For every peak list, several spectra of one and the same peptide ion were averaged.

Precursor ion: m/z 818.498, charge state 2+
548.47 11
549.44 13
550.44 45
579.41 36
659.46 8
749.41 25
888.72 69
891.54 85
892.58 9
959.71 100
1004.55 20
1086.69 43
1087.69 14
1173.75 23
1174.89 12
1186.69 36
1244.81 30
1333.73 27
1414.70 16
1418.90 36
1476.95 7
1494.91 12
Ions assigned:
550.44: y2
659.46: b4-H2O
888.72: y6
959.71: y7
1086.69: b9
1087.69: b9 iso1
1173.75: y9
1174.89: y9 iso1
1244.81: y10
First choice: (+304.21)-SADVAAAPVVK(+304.21) (95%)
PTMs: an iTRAQ 8-plex tag on the N-terminus and an iTRAQ 8-plex tag on K11
Molecular formula: C59[13C]14H126N18[15N]2O21
Explained intensity: 51%
Bonds covered: 5 of 10
From protein: Patellin-1 (PATL1, Q56WK6)
Residues: 9-19

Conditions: The sample originates from Arabidopsis thaliana. Fragmentation was done with CID. Expect fragment mass errors of up to 0.5 m/z.